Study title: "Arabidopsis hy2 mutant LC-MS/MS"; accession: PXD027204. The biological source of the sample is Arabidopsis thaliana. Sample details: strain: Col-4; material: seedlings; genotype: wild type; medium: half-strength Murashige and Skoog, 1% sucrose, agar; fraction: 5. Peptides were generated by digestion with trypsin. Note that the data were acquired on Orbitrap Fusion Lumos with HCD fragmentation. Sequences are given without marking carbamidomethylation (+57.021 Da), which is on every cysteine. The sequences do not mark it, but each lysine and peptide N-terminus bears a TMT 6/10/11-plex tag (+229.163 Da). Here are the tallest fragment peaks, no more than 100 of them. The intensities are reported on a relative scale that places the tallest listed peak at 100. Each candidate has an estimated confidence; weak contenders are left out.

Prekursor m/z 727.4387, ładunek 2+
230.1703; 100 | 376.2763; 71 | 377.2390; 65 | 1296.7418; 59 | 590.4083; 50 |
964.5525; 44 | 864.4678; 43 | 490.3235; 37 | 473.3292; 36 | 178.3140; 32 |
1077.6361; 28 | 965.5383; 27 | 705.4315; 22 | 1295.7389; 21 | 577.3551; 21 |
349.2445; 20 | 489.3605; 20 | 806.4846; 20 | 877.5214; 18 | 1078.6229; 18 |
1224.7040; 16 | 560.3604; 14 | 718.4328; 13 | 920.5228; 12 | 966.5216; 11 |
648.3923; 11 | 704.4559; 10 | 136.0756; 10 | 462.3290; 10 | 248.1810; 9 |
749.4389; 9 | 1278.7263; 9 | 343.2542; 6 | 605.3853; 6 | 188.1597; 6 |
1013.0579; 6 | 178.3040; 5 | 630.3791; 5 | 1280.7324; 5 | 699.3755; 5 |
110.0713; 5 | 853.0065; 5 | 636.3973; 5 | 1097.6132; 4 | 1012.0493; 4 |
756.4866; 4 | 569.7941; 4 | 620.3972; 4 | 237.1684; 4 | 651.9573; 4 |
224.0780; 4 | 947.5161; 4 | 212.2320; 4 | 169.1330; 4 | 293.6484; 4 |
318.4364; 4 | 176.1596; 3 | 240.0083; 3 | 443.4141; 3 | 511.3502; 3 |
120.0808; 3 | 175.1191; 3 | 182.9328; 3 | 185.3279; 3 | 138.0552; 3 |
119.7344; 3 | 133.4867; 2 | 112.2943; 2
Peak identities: 230.1703 = cleaved tag | 376.2763 = y1 | 377.2390 = b1 | 590.4083 = y3 | 964.5525 = y7 | 864.4678 = b6 | 490.3235 = b2 | 1077.6361 = y8 | 705.4315 = y4 | 577.3551 = b3 | 349.2445 = a1 | 489.3605 = y2 | 806.4846 = y5 | 877.5214 = y6 | 718.4328 = p-H2O²⁺ | 648.3923 = b4 | 462.3290 = a2 | 749.4389 = b5 | 630.3791 = b4-H2O | 620.3972 = a4 | 120.0808 = F immonium
Assignment: FISATDTIK [near certain]
Molecular formula: C61[13C]8H114N12[15N]2O19 | Error: +2.4 ppm | Residues whose order the peaks leave open: none